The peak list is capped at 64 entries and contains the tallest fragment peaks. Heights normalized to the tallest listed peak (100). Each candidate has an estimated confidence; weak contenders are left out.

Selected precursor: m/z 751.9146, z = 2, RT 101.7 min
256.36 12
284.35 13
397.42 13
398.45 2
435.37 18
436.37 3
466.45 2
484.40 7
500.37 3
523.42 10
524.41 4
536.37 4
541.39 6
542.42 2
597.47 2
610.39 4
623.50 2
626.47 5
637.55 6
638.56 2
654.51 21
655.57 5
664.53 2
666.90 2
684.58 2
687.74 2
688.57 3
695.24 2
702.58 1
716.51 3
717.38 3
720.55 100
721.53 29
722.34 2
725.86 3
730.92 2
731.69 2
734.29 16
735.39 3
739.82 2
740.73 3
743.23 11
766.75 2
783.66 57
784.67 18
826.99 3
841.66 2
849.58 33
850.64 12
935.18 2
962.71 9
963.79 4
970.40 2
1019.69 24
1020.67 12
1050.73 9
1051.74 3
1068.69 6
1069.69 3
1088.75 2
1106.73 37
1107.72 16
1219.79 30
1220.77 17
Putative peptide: [+57.0215]-ILISGLEPSTPYR
Certainty: 0.70
Fragment matches: 720.55 [y6+], 783.66 [b7+], 1106.73 [y10+], 849.58 [y7+], 1219.79 [y11+], 721.53 [y6+ isotope], 1019.69 [y9+], 654.51 [b6+], 784.67 [b7+ isotope], 435.37 [y3+], 1220.77 [y11+ isotope], 1107.72 [y10+ isotope], 284.35 [b2+], 397.42 [b3+], 256.36 [a2+], 1020.67 [y9+ isotope], 850.64 [y7+ isotope], 743.23 [precursor-H2O++], 523.42 [b5-H2O+], 1050.73 [b10-H2O+], 962.71 [y8+], 484.40 [b4+], 541.39 [b5+], 1068.69 [b10+], 637.55 [b6-NH3+], 655.57 [b6+ isotope], 536.37 [y4+], 610.39 [y11++], 963.79 [y8+ isotope], 436.37 [y3+ isotope], 1069.69 [b10+ isotope], 398.45 [b3+ isotope], 1088.75 [y10-H2O+], 466.45 [b4-H2O+], 638.56 [b6-NH3+ isotope], 542.42 [b5+ isotope], 623.50 [y5+], 702.58 [y6-H2O+]

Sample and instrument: Species: Homo sapiens. Proteins were cut into peptides with trypsin. Tandem mass spectra were obtained by CID. Expect fragment mass errors of up to 0.5 m/z.